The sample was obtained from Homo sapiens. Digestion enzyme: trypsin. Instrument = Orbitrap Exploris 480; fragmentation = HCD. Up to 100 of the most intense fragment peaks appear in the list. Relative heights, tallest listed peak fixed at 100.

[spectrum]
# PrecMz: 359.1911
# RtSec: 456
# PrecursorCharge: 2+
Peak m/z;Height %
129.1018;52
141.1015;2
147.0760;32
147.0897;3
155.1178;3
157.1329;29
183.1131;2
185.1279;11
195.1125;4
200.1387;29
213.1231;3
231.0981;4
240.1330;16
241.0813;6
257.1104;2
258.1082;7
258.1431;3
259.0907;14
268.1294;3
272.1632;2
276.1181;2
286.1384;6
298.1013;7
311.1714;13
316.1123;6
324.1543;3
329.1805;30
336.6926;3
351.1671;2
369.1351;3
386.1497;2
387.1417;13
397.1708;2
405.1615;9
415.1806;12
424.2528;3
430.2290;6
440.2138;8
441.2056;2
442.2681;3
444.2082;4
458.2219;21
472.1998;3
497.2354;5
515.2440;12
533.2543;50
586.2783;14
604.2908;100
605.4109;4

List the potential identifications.
#1 IAKEEGA, probability 99%

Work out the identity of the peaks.
147.0760: y2
157.1329: a2
185.1279: b2
200.1387: int. AK
213.1231: b4-NH3 2+
231.0981: int. EE-CO
240.1330: int. KE-H2O
241.0813: int. EE-H2O
258.1082: y3-H2O
258.1431: int. KE
259.0907: int. EE
276.1181: y3
298.1013: int. EEG-H2O
311.1714: int. AKE-H2O
316.1123: int. EEG
329.1805: int. AKE
405.1615: y4
424.2528: b4-H2O
442.2681: b4
444.2082: int. KEEG
458.2219: int. AKEE
515.2440: y5-H2O
533.2543: y5
586.2783: y6-H2O
604.2908: y6

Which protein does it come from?
Large ribosomal subunit protein uL3 (RPL3, P39023), residues 397 to 403.

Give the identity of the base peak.
Assignment for m/z 604.2908: y6, i.e. the last 6 residues (AKEEGA), charge 1+.